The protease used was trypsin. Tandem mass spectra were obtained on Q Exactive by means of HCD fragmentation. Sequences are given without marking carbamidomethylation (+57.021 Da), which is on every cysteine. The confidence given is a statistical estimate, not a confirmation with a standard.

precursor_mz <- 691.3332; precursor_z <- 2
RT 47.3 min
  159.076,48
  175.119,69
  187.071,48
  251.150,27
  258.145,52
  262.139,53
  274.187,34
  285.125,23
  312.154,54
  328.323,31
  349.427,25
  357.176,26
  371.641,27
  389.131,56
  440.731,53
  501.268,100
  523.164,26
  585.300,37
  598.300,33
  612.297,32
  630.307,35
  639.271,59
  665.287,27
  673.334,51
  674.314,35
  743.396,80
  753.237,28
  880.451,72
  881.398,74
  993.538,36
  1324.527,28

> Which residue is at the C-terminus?
Lysine, symbol K.

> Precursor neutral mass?
1380.652 Da, where the mass equals 2 times (m/z − 1.00728).

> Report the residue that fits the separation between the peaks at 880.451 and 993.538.
The interval measures 113.087 and matches leucine or isoleucine (L/I), residue mass 113.084.

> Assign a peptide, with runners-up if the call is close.
1. DASDIHIEPQEK (0.99)

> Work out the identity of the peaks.
159.076,a2
187.071,b2
251.150,int(IH)
258.145,y2-H2O
389.131,b4
440.731,y7++
501.268,y4
598.300,y10++
612.297,y5-H2O
630.307,y5
639.271,b6
743.396,y6
880.451,y7
881.398,b8
993.538,y8

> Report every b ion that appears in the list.
b2, b4, b6 and b8.

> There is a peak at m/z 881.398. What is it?
m/z 881.398, ion b8, the first 8 residues (DASDIHIE), charge 1+.